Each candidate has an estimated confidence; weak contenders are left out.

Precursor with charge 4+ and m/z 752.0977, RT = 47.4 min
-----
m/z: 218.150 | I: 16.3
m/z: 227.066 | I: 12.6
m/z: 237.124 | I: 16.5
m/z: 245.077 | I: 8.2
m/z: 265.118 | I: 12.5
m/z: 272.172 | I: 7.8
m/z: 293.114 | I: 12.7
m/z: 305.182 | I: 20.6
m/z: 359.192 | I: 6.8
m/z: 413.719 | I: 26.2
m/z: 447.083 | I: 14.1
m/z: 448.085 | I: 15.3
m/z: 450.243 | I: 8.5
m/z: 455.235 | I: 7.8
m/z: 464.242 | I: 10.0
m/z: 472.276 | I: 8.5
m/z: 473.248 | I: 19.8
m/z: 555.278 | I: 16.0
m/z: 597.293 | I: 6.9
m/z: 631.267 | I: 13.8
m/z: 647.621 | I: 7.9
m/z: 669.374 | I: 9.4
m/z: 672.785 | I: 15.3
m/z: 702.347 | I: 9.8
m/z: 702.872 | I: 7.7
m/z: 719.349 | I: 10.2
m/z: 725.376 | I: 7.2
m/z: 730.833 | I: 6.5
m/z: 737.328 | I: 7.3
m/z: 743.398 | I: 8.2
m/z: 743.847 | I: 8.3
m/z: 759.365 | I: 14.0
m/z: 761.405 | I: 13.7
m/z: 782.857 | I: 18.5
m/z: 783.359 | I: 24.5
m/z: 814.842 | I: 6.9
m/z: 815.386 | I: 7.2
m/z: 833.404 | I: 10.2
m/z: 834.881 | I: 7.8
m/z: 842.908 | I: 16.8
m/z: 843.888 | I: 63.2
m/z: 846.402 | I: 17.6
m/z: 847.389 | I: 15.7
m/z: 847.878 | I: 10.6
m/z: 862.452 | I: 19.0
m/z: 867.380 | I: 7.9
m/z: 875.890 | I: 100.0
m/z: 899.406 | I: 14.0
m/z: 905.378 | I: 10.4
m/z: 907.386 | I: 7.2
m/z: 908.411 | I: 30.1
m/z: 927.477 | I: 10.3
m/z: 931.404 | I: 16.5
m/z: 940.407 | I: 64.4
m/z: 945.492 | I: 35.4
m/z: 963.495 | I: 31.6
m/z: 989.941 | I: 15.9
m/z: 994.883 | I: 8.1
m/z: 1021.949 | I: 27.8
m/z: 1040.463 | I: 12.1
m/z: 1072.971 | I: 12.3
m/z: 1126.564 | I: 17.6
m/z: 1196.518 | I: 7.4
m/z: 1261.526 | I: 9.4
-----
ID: KTEISTTTTYEGESRPSSGM[Oxidation]SGFSYSAK
Match probability: 0.99
Formula: C126H197N33O50S; Share of listed intensity explained: 66%; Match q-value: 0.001
Marked peaks:
875.890,y17++
940.407,y18++
843.888,y17-CH4SO++
945.492,b9-H2O
963.495,b9
908.411,y18-CH4SO++
1021.949,y19++
783.359,y15++ isotope
305.182,y3
473.248,b9-H2O++
862.452,b8
782.857,y15++
1126.564,b10
846.402,y8
842.908,b15++
237.124,internal TY-CO
931.404,y18-H2O++
218.150,y2
555.278,y5
989.941,y19-CH4SO++
759.365,y7
761.405,b7
293.114,internal YE
265.118,internal TY
702.347,y6
472.276,b4
743.398,b7-H2O
867.380,y17-NH3++
359.192,b3
730.833,y14-NH3++

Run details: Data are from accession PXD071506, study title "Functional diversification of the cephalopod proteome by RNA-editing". The study's record names Homo sapiens and Doryteuthis pealeii. The enzyme used for digestion was trypsin. Spectra from Orbitrap Exploris 480, fragmentation method HCD.